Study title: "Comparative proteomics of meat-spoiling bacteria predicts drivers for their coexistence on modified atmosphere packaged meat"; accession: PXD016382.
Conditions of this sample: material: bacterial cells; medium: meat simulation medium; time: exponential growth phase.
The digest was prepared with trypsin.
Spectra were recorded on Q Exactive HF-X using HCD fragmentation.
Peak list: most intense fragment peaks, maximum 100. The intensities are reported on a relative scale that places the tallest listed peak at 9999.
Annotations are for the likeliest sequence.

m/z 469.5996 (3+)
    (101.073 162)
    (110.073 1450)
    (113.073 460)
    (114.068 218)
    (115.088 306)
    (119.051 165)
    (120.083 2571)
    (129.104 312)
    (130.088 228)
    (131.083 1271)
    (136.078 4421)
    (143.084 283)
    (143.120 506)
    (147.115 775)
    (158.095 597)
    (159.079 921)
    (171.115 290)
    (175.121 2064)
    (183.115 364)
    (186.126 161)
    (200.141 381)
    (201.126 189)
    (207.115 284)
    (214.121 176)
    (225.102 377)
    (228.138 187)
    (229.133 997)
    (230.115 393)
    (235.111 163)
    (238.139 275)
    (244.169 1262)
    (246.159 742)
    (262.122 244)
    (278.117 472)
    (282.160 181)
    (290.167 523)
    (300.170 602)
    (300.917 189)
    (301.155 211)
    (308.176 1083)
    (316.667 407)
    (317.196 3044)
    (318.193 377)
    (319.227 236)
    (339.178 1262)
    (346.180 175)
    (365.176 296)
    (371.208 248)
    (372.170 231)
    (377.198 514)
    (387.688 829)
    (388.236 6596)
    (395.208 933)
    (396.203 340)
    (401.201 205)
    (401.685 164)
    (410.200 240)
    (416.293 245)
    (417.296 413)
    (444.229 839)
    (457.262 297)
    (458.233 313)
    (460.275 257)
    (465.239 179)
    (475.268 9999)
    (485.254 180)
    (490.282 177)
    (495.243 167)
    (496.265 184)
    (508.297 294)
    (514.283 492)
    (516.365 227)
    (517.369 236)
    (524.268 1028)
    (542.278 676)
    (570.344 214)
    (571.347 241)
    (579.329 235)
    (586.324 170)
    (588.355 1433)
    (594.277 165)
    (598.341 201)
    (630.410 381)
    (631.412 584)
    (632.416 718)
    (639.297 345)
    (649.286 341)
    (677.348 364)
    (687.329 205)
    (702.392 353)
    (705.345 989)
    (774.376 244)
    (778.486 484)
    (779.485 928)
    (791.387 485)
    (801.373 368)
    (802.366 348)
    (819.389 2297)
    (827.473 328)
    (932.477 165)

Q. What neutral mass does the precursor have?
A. A neutral mass of 1405.777 Da follows from (m/z − 1.00728) × 3.

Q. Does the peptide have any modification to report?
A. None.

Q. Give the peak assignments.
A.
m/z 101.073: Imm-Q
m/z 110.073: Imm-H
m/z 129.104: y1-H2O+
m/z 130.088: y1-NH3+
m/z 147.115: y1+
m/z 244.169: y2+
m/z 290.167: b6++
m/z 308.176: b3+
m/z 377.198: b4-H2O+
m/z 395.208: b4+
m/z 410.200: b8-NH3++
m/z 475.268: b9++
m/z 490.282: b5-H2O+
m/z 508.297: b5+
m/z 524.268: b10-NH3++
m/z 571.347: y5+
m/z 579.329: b6+
m/z 819.389: b8-NH3+
m/z 932.477: b9-NH3+

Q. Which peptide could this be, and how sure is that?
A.
1. VHASLAQELDVPK | 0.98
Probable second peptide in the scan: GIHSFYNLSAAAR, charge 3, m/z 469.58; its peaks: b2+ 171.115, y1+ 175.121, y2+ 246.159, y3+ 317.196, y4+ 388.236, b5+ 542.278, y6+ 588.355, b6+ 705.345